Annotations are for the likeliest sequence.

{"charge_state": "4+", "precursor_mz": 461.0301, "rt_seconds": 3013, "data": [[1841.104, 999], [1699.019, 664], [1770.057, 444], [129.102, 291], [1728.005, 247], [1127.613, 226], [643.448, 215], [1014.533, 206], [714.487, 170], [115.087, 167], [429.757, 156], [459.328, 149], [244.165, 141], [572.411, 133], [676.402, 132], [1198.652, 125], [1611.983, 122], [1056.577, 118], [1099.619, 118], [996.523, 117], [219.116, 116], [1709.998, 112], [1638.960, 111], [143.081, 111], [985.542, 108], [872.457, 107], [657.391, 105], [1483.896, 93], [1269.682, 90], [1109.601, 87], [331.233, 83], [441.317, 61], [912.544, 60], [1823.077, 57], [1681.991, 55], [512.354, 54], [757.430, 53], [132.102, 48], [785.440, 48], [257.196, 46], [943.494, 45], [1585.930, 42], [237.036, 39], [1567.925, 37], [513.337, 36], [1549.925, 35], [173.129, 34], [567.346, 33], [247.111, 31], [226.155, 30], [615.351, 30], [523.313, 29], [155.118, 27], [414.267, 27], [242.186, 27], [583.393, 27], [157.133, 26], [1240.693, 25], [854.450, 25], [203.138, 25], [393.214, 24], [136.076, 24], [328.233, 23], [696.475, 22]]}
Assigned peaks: 132.102 is y_1, 203.138 is y_2, 331.233 is y_3, 459.328 is y_4, 572.411 is y_5, 643.448 is y_6, 714.487 is y_7, 1483.896 is y_14, 1611.983 is y_15, 1699.019 is y_16, 1770.057 is y_17, 143.081 is b_2, 1014.533 is b_10, 1127.613 is b_11, 1198.652 is b_12, 1269.682 is b_13, 1638.960 is b_16, 1709.998 is b_17, 441.317 is y_4-H2O, 1681.991 is y_16-NH3, 996.523 is b_10-H2O, 1109.601 is b_11-H2O, 115.087 is a_2, 1099.619 is a_11, 1841.104 is precursor, 242.186 is internal LK, 257.196 is internal KK, 328.233 is internal KKA
Peptide: AASKERNGLSLAALKKAL (firm)
PTMs: none
Calculated monoisotopic mass: 1840.0894 Da
Explained intensity: 66%
Bonds covered: 12 of 17
Precursor neutral mass: 1840.091 Da
Order taken from the database: E5-S10

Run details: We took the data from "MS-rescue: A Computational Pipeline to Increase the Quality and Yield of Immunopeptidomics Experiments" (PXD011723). The sample originates from Homo sapiens. Immunopeptidomics of the Jurkat T-cell leukemia line, in which HLA class I peptides were isolated after cell lysis with different detergents at concentrations above or below their critical micelle concentration. The data serve to test a computational pipeline that refines peptide-spectrum assignment using the HLA allele binding specificities of the cell line. Enzyme: none (no digestion step). Instrument: Orbitrap Fusion Lumos.